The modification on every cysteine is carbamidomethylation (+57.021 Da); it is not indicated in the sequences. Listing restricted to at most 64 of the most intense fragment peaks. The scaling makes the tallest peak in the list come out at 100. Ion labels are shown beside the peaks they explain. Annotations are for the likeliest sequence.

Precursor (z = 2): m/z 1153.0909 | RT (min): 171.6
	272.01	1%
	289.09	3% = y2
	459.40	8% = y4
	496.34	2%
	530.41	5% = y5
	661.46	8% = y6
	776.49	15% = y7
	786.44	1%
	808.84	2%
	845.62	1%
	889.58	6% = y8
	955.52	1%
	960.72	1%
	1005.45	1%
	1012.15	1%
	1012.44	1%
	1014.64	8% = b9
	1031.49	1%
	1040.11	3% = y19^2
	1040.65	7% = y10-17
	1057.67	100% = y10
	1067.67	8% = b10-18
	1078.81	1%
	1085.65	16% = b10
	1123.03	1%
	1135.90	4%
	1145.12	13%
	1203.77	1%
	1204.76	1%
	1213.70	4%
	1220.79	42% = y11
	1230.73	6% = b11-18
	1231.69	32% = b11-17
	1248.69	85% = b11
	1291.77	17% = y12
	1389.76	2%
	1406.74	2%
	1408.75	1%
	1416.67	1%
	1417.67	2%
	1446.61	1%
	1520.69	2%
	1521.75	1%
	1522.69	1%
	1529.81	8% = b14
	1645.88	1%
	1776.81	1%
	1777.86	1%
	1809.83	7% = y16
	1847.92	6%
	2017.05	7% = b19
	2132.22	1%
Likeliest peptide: ILGLVCENDAYPALDMAGLNR
Estimated confidence: 99%
Mods: only the fixed ones | Precursor mass error: +18.6 ppm | Explained intensity: 86% | Bond coverage: 11 of 20 | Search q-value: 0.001 | Residues whose order the peaks leave open: G3-V5, C6-D9, P12-A13, G18-L19, N20-R21

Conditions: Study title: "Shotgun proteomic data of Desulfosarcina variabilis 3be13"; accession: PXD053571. Sample source (organism): Desulfosarcina variabilis str. Montpellier. Sample details: strain: 3be13; material: cell pellet. The sample was digested using trypsin. Note that the instrument was Bruker Daltonics amaZon series. The fragment scans are low resolution (about ±0.5 m/z).